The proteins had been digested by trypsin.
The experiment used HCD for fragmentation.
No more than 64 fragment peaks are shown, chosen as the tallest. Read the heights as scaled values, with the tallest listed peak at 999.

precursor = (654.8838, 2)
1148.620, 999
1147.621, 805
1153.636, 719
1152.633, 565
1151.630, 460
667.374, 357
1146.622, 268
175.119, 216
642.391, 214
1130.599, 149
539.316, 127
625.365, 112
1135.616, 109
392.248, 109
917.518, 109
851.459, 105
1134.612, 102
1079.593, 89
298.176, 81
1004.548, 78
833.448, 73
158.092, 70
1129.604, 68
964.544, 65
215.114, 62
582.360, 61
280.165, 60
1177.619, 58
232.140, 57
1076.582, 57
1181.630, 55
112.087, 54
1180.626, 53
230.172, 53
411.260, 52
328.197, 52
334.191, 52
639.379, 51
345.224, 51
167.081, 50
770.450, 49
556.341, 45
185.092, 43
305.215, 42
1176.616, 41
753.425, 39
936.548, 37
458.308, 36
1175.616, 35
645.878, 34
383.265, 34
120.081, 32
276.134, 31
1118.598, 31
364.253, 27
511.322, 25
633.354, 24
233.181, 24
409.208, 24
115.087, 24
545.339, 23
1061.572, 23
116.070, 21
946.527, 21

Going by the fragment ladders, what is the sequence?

A neutral mass of 1307.753 Da follows from the precursor at m/z 654.8838 with charge 2+.

Start at 19.018 (water plus a proton) and follow the y series from the C-terminus:
y1 175.119: +156.101 = R
y2 232.140: +57.021 = G
y3 345.224: +113.084 = L/I
y4 458.308: +113.084 = L/I
y5 545.339: +87.031 = S
y6 642.391: +97.052 = P
y7 770.450: +128.059 = Q
y8 917.518: +147.068 = F
MH+ minus the last y ion: 391.24 = S with the terminal +304.21

b series read N-terminus first; origin at a proton (1.007):
b1 392.248: +391.241 = S with the terminal +304.21
b2 539.316: +147.068 = F
b3 667.374: +128.058 = Q
b5 851.459: +184.085 = a gap that fits P + S (order open)
b6 964.544: +113.085 = L/I
End of the b ladder to MH+ - H2O: 326.21 = a stretch of undetermined residues

The sequence assigned to this spectrum is (tmtpro)-SFQPSLLGR, and its computed mass is 1307.752 Da. Telling L from I takes more than these masses.

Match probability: 0.99
Explained peaks:
175.119  y1
232.140  y2
345.224  y3
458.308  y4
545.339  y5
642.391  y6
770.450  y7
917.518  y8
392.248  b1
539.316  b2
667.374  b3
851.459  b5
964.544  b6
158.092  y1-17
215.114  y2-17
328.197  y3-17
625.365  y6-17
753.425  y7-17
833.448  b5-18
946.527  b6-18
364.253  a1
511.322  a2
639.379  a3
936.548  a6
645.878  p-18(2+)
280.165  internal-PSL-18
298.176  internal-PSL
411.260  internal-PSLL
112.087  immonium R-17
120.081  immonium F
305.215  cleaved tag